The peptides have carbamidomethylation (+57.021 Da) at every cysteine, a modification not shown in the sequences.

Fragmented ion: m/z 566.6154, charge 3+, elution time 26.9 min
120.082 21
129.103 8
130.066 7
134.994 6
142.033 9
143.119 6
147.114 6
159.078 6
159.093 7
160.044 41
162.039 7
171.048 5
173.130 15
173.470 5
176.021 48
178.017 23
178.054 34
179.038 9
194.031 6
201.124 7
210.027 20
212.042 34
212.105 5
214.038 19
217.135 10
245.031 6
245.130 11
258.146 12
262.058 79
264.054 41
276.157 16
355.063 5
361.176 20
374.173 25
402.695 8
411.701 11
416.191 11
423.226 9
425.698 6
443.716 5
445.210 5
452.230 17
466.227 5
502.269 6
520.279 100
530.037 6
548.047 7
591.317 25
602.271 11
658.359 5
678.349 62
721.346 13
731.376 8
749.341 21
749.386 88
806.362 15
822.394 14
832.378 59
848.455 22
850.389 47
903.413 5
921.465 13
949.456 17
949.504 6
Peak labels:
147.114: y1
276.157: y2
423.226: y3
520.279: y4
591.317: y5
678.349: y6
749.386: y7
848.455: y8
949.504: y9
416.191: b4
602.271: b5
749.341: b6
850.389: b7
425.698: b7 2+
949.456: b8
129.103: y1-H2O
258.146: y2-H2O
502.269: y4-H2O
731.376: y7-H2O
832.378: b7-H2O
466.227: b8-H2O 2+
721.346: a6
822.394: a7
921.465: a8
159.078: int. AS
173.130: int. TV-CO
201.124: int. TV
217.135: int. PF-CO
245.130: int. PF
374.173: int. PFE
445.210: int. APFE
120.082: imm(F)
159.093: imm(W)
Assignment: GSDRWFTVASAPFEK
Confidence: high
Competing matches: none
Mods: none
Chemical formula: C78H112N20O23
Precursor neutral mass: 1696.824 Da
Order not fixed by the main ion series: G1-R4

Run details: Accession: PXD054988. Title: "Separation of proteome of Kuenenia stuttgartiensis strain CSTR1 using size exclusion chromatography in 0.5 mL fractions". The specimen is from Candidatus Kuenenia stuttgartensis. Conditions of this sample: run type: fraction series; strain: CSTR1; material: cell extract; extract: size exclusion fraction F18 (0.5 mL); fraction: F18. Digest: trypsin. The instrument was Orbitrap Fusion, and the fragmentation method was HCD.